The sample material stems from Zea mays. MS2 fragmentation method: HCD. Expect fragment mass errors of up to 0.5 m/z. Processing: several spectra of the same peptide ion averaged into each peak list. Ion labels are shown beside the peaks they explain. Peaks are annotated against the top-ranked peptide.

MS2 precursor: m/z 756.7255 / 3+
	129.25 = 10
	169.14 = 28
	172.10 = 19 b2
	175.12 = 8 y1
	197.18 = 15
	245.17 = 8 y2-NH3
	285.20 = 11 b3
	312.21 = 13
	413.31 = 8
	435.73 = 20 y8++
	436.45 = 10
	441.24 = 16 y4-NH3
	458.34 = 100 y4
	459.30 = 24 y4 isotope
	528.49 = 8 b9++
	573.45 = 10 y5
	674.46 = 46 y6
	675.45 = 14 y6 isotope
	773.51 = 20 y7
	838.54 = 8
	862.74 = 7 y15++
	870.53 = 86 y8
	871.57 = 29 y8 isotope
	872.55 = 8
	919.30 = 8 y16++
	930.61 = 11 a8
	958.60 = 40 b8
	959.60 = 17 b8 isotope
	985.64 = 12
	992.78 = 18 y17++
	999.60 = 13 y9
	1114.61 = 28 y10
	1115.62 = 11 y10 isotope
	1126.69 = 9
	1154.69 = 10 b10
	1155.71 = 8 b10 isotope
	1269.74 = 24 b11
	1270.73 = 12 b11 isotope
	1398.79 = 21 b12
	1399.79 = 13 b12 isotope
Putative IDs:
1. GNIFLRQEPVDEPVTDPVSR	99%
Molecular formula: C99H158N28O33 | Share of listed intensity explained: 85%